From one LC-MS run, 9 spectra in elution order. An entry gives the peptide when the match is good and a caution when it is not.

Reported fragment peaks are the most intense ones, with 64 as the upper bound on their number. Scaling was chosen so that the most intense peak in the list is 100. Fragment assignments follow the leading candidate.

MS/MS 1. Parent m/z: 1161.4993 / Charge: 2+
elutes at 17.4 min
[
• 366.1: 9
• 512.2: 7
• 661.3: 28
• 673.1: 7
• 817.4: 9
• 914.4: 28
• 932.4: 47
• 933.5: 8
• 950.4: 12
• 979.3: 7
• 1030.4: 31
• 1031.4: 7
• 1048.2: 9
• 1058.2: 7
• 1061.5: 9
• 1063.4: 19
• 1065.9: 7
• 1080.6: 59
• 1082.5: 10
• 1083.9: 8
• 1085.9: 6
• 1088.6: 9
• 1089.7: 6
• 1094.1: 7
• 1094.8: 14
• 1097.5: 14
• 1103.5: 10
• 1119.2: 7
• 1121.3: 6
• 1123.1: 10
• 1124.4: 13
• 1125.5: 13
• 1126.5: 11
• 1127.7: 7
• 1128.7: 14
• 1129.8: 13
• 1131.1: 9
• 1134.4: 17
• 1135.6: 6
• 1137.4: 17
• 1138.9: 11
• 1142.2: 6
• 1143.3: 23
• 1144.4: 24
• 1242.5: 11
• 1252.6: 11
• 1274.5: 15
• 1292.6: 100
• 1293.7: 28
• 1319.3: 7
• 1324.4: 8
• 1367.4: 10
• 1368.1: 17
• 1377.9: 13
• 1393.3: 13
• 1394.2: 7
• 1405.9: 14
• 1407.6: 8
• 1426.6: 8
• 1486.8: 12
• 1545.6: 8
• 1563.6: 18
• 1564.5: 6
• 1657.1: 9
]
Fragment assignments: 979.3 [y9]; 1080.6 [y10]; 1292.6 [y12]; 1407.6 [y13]; 661.3 [b3]; 1030.4 [b6]; 1242.5 [b8]; 1063.4 [y10-17]; 1274.5 [y12-18]; 1563.6 [y15-98]; 932.4 [b6-98]; 1144.4 [b8-98]; 817.4 [b5-98 or y7-18]; 933.5 [b6-98 M+1]; 1031.4 [b6 M+1]; 1293.7 [y12 M+1]; 1564.5 [y15-98 M+1]
Suggested sequence: [TMTpro]-LQDSS[Phospho]DPDTGSEEEVSSR - likely / [TMTpro]-LQDS[Phospho]SDPDTGSEEEVSSR - long shot
The fragments leave the site open.
From protein: Rho guanine nucleotide exchange factor 2 (Arhgef2, Q60875)
Measured neutral mass: 2320.984 Da

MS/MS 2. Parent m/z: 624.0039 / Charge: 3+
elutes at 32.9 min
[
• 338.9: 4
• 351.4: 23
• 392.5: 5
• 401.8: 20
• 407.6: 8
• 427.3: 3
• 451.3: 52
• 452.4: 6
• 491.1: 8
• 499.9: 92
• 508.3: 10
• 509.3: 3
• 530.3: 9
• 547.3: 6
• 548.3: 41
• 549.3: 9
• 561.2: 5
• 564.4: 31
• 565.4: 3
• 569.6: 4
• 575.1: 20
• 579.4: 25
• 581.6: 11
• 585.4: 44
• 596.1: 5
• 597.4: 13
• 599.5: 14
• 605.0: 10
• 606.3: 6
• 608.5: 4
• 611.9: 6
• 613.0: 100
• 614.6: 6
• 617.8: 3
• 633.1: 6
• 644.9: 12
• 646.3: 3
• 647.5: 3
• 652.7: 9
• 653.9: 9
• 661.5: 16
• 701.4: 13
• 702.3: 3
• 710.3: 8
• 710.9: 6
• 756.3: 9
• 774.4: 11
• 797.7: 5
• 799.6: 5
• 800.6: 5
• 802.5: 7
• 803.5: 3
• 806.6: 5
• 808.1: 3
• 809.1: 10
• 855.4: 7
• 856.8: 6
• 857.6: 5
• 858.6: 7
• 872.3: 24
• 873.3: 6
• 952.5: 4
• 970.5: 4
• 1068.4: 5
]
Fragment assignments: 564.4 [y2]; 701.4 [y3]; 351.4 [y3^2]; 802.5 [y4]; 401.8 [y4^2]; 499.9 [y6^2]; 613.0 [y8^2]; 646.3 [b3]; 872.3 [b5]; 1068.4 [b7]; 585.4 [b8^2]; 653.9 [b9^2]; 547.3 [y2-17]; 647.5 [y9-98^2]; 548.3 [b3-98]; 774.4 [b5-98]; 970.5 [b7-98]; 605.0 [b9-98^2]; 644.9 [b9-18^2]; 661.5 [b10-98^2]; 451.3 [y1 or y5^2]; 549.3 [b3-98 M+1]; 565.4 [y2 M+1]; 702.3 [y3 M+1]; 803.5 [y4 M+1]; 873.3 [b5 M+1]
Suggested sequence: [TMTpro]-SSS[Phospho]PEPVTHLK[TMTpro] - very likely / [TMTpro]-SS[Phospho]SPEPVTHLK[TMTpro] - long shot
The fragments leave the site open.
Explained intensity: 66%
From protein: Rho GTPase-activating protein 1 (Arhgap1, Q5FWK3)
Measured neutral mass: 1868.990 Da

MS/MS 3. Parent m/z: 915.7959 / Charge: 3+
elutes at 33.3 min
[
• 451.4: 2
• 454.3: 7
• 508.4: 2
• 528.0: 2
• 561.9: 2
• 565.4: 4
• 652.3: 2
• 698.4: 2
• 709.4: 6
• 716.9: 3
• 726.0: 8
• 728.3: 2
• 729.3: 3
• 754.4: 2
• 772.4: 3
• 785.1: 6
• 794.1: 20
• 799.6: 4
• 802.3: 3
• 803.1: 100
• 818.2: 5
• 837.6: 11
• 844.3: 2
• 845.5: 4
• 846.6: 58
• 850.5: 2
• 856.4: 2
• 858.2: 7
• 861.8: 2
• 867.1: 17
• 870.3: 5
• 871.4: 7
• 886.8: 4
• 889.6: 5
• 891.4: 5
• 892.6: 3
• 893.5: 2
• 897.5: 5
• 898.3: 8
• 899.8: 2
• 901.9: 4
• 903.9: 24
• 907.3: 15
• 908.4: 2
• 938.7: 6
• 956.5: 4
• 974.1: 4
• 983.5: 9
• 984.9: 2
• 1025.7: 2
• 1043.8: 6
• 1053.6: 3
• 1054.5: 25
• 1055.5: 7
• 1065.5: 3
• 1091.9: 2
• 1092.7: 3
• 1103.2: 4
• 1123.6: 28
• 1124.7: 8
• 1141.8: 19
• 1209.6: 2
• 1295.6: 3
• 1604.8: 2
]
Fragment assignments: 451.4 [y1]; 508.4 [y2]; 565.4 [y3]; 709.4 [y5]; 454.3 [y7^2]; 1209.6 [y11]; 726.0 [y14^2]; 754.4 [y15^2]; 1604.8 [y16]; 803.1 [y16^2]; 846.6 [y17^2]; 938.7 [y19^2]; 974.1 [y20^2]; 728.3 [b5]; 870.3 [b7]; 983.5 [b8]; 1054.5 [b9]; 1295.6 [b12]; 889.6 [y7-18]; 794.1 [y16-18^2]; 837.6 [y17-18^2]; 772.4 [b7-98]; 956.5 [b9-98]; 1123.6 [b10-18]; 1055.5 [b9 M+1]; 1124.7 [b10-18 M+1]
Suggested sequence: [TMTpro]-AAS[Phospho]GGAALASPGPGSGSGTPTGSGGK[TMTpro] - near certain
Explained intensity: 63%
From protein: Ras-interacting protein 1 (Rasip1, Q3U0S6)
Measured neutral mass: 2744.366 Da

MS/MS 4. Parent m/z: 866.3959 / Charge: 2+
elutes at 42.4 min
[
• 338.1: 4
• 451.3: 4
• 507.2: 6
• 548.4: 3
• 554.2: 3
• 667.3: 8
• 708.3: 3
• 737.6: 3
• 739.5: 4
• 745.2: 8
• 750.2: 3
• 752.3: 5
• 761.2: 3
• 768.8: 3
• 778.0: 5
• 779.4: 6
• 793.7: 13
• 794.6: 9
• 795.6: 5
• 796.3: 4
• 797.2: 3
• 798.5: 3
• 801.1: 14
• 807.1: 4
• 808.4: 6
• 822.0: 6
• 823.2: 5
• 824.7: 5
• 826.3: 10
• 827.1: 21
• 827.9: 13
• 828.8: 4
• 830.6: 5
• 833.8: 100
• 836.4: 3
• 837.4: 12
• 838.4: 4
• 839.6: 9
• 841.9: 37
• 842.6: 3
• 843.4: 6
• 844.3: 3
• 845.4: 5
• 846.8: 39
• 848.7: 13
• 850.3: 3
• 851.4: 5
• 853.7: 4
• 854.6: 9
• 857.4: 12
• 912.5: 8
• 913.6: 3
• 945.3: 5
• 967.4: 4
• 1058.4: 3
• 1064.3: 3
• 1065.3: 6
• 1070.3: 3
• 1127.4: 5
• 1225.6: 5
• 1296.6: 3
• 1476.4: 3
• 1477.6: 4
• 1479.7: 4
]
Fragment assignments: 338.1 [y2]; 554.2 [y4]; 667.3 [y5]; 796.3 [y6]; 1058.4 [y8]; 1225.6 [y9]; 507.2 [b2]; 837.4 [b4]; 1065.3 [b6]; 1127.4 [y9-98]; 739.5 [b4-98]; 967.4 [b6-98]; 1296.6 [b9-98]; 857.4 [precursor-18^2]
Suggested sequence: [TMTpro]-SDS[Phospho]YVELSEYR - very likely
Explained intensity: 15%
From protein: Nuclear cap-binding protein subunit 2 (Ncbp2, Q9CQ49)
Measured neutral mass: 1730.777 Da

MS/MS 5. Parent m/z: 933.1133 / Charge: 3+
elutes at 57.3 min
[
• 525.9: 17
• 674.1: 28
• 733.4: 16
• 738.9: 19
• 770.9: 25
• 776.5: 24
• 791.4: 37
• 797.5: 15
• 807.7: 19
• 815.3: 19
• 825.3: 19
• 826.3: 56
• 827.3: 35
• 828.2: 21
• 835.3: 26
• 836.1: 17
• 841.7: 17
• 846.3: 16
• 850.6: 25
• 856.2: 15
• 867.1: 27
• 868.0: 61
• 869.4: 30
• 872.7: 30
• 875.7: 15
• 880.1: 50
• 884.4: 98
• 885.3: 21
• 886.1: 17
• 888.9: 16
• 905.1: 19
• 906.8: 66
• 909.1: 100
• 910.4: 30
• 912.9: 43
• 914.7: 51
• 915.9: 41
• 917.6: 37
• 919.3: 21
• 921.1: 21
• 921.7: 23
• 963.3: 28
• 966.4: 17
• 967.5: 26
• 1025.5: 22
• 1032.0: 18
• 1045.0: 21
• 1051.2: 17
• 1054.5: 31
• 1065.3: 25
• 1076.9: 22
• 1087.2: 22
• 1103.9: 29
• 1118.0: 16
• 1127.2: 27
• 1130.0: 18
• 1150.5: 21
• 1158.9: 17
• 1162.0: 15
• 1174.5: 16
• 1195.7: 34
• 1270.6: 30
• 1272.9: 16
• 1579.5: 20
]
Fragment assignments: 826.3 [y8]; 733.4 [b4]; 1127.2 [b19^2]; 1118.0 [b19-18^2]; 825.3 [y16^2 or y17-98^2]; 827.3 [y8 M+1]
Suggested sequence: [TMTpro]-EDALDDSVSSSSVHAS[Phospho]PLASSPVR - toss-up / [TMTpro]-EDALDDSVSSSSVHASPLASS[Phospho]PVR - long shot / [TMTpro]-EDALDDSVSSSSVHASPLAS[Phospho]SPVR - long shot
The fragments leave the site open.
Measured neutral mass: 2796.318 Da

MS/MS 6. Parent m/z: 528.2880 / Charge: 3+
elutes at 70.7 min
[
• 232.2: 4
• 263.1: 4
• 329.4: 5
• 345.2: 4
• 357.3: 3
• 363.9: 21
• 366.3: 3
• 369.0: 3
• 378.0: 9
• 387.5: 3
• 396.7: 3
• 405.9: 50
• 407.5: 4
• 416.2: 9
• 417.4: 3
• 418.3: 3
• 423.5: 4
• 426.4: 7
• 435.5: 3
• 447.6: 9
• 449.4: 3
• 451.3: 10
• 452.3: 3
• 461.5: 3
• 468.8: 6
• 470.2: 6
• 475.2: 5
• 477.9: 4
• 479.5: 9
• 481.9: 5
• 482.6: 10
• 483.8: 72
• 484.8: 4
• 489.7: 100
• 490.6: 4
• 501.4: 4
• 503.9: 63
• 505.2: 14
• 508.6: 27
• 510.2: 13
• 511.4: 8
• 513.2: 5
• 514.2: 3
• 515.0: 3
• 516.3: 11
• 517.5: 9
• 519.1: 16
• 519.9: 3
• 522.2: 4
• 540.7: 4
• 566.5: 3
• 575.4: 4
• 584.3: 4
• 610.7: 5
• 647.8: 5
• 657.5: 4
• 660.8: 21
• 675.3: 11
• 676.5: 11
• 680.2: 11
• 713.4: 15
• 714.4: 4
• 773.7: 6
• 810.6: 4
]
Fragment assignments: 232.2 [y2]; 345.2 [y3]; 416.2 [y4]; 713.4 [y7]; 810.6 [y8]; 405.9 [y8^2]; 505.2 [b2]; 447.6 [y9-98^2]; 675.3 [b4-98]; 417.4 [y4 M+1]; 714.4 [y7 M+1]
Suggested sequence: [TMTpro]-LSST[Phospho]PPLSALGR - likely / [TMTpro]-LSS[Phospho]TPPLSALGR - long shot / [TMTpro]-LS[Phospho]STPPLSALGR - long shot
The fragments leave the site open.
From protein: Integrator complex subunit 1 (Ints1, Q6P4S8)
Measured neutral mass: 1581.842 Da

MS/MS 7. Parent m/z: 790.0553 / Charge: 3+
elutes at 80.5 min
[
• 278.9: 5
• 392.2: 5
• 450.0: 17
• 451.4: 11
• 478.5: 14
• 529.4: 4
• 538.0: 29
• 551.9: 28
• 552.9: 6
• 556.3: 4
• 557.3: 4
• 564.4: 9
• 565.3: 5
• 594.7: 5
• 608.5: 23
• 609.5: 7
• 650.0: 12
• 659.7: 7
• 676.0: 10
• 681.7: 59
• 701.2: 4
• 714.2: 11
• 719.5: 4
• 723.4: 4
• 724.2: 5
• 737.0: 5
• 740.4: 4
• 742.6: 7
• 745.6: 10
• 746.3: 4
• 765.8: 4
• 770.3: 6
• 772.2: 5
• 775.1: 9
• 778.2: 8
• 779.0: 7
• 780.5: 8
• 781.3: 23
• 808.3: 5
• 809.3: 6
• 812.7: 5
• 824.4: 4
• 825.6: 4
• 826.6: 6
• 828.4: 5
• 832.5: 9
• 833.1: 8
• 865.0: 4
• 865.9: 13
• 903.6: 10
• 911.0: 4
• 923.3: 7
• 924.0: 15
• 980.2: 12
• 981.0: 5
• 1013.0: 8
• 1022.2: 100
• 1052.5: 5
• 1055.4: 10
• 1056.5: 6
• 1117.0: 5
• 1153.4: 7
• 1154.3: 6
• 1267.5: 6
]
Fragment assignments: 808.3 [y6]; 1052.5 [y8]; 1153.4 [y9]; 556.3 [b3]; 450.0 [b6^2]; 478.5 [b7^2]; 551.9 [b8^2]; 608.5 [b9^2]; 723.4 [b11^2]; 781.3 [b12^2]; 980.2 [b15^2]; 1055.4 [y9-98]; 650.0 [b10-18^2]; 681.7 [b16-98^3]; 1056.5 [y9-98 M+1]; 1154.3 [y9 M+1]
Suggested sequence: [TMTpro]-GGHINDGFLTEDERLT[Phospho]PL - near certain
Explained intensity: 35%
From protein: Collectrin (Cltrn, Q9ESG4)
Measured neutral mass: 2367.144 Da

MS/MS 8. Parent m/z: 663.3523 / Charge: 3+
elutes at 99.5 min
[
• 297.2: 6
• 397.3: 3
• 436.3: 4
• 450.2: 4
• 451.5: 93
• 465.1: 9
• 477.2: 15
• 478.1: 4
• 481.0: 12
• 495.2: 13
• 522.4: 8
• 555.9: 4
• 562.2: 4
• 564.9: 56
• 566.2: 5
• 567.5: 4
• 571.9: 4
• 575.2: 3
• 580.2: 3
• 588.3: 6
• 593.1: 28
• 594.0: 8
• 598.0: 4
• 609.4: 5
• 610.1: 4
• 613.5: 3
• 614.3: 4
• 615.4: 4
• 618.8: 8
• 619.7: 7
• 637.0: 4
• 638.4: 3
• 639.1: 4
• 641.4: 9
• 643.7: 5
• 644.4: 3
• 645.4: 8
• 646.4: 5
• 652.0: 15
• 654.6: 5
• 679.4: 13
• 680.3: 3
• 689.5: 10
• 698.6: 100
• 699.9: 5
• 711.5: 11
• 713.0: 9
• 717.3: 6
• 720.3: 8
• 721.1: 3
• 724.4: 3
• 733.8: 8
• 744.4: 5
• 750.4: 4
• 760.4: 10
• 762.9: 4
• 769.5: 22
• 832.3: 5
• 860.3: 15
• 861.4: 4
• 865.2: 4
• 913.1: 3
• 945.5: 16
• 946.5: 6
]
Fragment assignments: 451.5 [y1]; 679.4 [y3]; 750.4 [y4]; 481.0 [y6^2]; 564.9 [y8^2]; 614.3 [y9^2]; 698.6 [y11^2]; 465.1 [b4]; 593.1 [b5]; 860.3 [b8]; 713.0 [b14^2]; 769.5 [b15^2]; 689.5 [y11-18^2]; 495.2 [b5-98]; 760.4 [b15-18^2]; 594.0 [b5 M+1]; 680.3 [y3 M+1]; 861.4 [b8 M+1]
Suggested sequence: [Acetyl]-SS[Phospho]PAQPAVPAPLADLK[TMTpro] - likely / [Acetyl]-S[Phospho]SPAQPAVPAPLADLK[TMTpro] - long shot
The fragments leave the site open.
From protein: Aldehyde dehydrogenase 1A1 (Aldh1a1, P24549)
Measured neutral mass: 1987.035 Da

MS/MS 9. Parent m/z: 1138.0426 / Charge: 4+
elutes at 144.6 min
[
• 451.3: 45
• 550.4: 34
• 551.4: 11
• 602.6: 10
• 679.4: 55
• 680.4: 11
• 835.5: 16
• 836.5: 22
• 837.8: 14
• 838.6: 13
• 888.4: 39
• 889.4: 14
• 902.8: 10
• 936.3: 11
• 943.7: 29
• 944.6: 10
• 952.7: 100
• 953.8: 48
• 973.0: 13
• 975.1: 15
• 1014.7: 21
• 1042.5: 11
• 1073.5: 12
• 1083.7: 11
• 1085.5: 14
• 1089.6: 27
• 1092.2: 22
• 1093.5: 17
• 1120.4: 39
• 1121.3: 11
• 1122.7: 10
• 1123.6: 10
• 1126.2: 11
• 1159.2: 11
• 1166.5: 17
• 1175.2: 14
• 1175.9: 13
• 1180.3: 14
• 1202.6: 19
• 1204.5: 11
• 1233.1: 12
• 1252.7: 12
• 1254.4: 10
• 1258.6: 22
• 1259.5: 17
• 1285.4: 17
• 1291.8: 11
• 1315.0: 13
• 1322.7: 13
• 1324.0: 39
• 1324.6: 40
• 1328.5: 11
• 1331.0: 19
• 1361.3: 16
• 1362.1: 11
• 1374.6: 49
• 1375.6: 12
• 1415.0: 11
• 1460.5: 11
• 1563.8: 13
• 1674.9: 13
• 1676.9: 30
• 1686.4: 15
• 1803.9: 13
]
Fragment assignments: 451.3 [y1]; 550.4 [y2]; 679.4 [y3]; 835.5 [y5]; 1374.6 [y21^2]; 888.4 [b6]; 1089.6 [b8]; 1202.6 [b9]; 1674.9 [b13]; 1042.5 [b17-98^2]; 1092.2 [b18-98^2]; 1285.4 [b21-98^2]; 1328.5 [b22-98^2]; 551.4 [y2 M+1]; 680.4 [y3 M+1]; 889.4 [b6 M+1]
Suggested sequence: [TMTpro]-VQGEAVSNIQENTQT[Phospho]PTVQEESEEEEVDETGVEVK[TMTpro] - toss-up / [TMTpro]-VQGEAVSNIQENTQTPTVQEES[Phospho]EEEEVDETGVEVK[TMTpro] - long shot / [TMTpro]-VQGEAVSNIQENTQTPT[Phospho]VQEESEEEEVDETGVEVK[TMTpro] - long shot
The fragments leave the site open.
From protein: Nascent polypeptide-associated complex subunit alpha (Naca, Q60817)
Measured neutral mass: 4548.141 Da

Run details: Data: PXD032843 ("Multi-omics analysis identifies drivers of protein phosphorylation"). This one is from Mus musculus. Urea lysis, reduction/alkylation, Lys-C/trypsin digestion, TMT16plex (heart, kidney) or TMT11plex (liver) labelling with pooled reference channel, Fe-NTA phosphopeptide enrichment; nanoLC on Orbitrap Eclipse/Lumos, SPS-MS3, FAIMS. The sample: strain: Collaborative Cross strains (mixed in multiplex); material: kidney; treatment: fasted 6 hours; extract: Fe-NTA phosphopeptide enrichment; multiplexed samples: male and female mice of 58 Collaborative Cross strains plus pooled reference. Digestion: trypsin. Which fragmentation method? CID. Fragment m/z values are accurate only to about 0.5.